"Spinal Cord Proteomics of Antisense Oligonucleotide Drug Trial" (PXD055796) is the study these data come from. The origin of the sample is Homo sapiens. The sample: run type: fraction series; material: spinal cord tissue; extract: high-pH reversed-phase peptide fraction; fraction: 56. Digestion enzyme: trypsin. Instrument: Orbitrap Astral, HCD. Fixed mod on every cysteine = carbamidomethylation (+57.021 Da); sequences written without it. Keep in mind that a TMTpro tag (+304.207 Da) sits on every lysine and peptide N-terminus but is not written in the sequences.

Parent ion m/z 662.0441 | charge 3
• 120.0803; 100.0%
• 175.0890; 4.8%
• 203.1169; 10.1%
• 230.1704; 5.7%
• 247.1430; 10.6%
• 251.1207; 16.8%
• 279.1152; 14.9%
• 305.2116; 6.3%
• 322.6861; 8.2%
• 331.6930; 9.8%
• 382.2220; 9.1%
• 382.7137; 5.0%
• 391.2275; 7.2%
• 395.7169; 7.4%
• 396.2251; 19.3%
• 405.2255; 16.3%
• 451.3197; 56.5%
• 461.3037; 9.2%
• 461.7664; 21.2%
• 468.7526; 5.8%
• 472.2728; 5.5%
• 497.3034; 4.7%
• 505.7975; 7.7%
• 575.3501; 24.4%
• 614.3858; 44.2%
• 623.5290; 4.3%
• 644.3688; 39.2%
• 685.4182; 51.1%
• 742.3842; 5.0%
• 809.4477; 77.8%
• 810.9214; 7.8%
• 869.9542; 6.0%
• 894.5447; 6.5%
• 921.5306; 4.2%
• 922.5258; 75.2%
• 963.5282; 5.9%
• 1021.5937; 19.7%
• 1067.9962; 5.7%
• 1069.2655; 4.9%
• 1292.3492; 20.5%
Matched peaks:
y1 +K: 451.3197
y2 +Y: 614.3858
y3 +A: 685.4182
y5 +FM: 963.5282
b2 +GV: 461.3037
b3 +N: 575.3501
b5 +SF: 809.4477
b6 +L: 922.5258
b7 +V: 1021.5937
b4-18: 644.3688
internal VF: 247.1430
internal FM-28: 251.1207
internal FM: 279.1152
imm. F: 120.0803
tag ion: 305.2116
Rank 1: GVNSFLVFMAYK 0.99
Modified residues: only the fixed ones
Monoisotopic mass: 1983.1149 Da
Mass error: -2.2 ppm
Matched intensity: 72%
Bond coverage: 8 of 11
Protein match: Dihydropyrimidinase-related protein 4 (DPYSL4, O14531)
Residues: 160-171
Order taken from the database: G1-V2, S4-F5, F8-M9